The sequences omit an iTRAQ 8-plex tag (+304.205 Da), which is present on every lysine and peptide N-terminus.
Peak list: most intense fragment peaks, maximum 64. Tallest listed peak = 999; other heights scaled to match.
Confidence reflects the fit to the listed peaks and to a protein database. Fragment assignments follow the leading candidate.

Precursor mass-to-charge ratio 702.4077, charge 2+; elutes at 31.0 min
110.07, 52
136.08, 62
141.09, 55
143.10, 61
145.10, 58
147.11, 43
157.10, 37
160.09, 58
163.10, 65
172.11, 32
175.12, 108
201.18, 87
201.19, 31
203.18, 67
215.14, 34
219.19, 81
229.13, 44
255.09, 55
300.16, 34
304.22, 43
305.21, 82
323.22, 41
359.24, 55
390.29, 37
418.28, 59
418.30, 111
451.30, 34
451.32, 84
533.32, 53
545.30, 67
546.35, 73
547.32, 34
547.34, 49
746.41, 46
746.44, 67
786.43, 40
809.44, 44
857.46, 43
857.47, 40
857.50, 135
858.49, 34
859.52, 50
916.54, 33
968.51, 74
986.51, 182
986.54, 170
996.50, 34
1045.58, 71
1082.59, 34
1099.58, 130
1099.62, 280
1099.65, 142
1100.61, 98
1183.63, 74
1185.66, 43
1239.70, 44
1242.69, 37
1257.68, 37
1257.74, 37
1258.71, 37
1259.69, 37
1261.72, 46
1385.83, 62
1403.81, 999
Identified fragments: y(1) at 175.12, y(2)-NH3 at 229.13, y(3) at 359.24, b(1) at 418.30, y(5) at 545.30, b(2) at 547.34, b(4) at 746.44, y(7) at 786.43, y(8) at 857.47, b(5) at 859.52, b(6) at 916.54, y(9)-H2O at 968.51, y(9) at 986.54, b(7) at 1045.58, parent at 1403.81
Proposed peptide: IEAQLGELAR, very high
Mods: only the fixed ones | Monoisotopic mass: 1402.8087 Da | Bond coverage: 8 of 9 | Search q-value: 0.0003 | From protein: Prefoldin subunit alpha (pfdA, A0A097QW12) | Neutral mass: 1402.801 Da | Order not shown by the fragments: L8-A9

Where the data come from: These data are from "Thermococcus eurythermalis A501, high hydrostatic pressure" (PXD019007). The sample is from Thermococcus eurythermalis. Cells lysed in urea/thiourea/CHAPS, reduced, alkylated, acetone precipitated, trypsin digested, 8-plex iTRAQ labelled, pooled, SCX fractionated into 20 fractions; nano-LC C18 35 min gradient, TripleTOF 5600 IDA. Sample conditions: strain: A501; material: cells; medium: Thermococcales rich medium; genome: CP008887-CP008888. Proteolysis: trypsin. These spectra were measured on TripleTOF 5600.